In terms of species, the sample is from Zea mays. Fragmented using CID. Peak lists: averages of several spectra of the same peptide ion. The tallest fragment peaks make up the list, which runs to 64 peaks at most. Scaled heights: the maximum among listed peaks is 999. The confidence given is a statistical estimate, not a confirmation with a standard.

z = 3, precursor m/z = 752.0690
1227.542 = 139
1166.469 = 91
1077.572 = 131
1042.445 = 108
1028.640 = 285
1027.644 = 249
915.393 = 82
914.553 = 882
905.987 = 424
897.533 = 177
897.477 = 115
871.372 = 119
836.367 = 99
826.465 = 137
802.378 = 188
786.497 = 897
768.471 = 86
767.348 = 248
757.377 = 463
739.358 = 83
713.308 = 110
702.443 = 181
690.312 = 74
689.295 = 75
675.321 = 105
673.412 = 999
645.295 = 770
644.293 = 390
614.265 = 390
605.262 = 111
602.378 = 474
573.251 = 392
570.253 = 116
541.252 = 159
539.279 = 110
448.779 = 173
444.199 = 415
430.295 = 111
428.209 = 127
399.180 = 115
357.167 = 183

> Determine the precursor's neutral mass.
It is 2253.185 Da, since (m/z − 1.00728) × 3 gives that value.

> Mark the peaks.
b3 = 357.167 | y4 = 430.295 | b4 = 444.199 | y9-H2O(2+) = 448.779 | b5 = 541.252 | y6 = 602.378 | y7 = 673.412 | a7 = 739.358 | b7 = 767.348 | y8 = 786.497 | b8-H2O = 836.367 | y18-NH3(2+) = 897.477 | y9-NH3 = 897.533 | y18(2+) = 905.987 | y9 = 914.553 | y10 = 1027.644 | y10 iso1 = 1028.640 | b10 = 1042.445 | b12 = 1227.542

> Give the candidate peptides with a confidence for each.
VEQSPPESTSNALQLATAALVK
Confidence: 99%
Close rivals: nothing close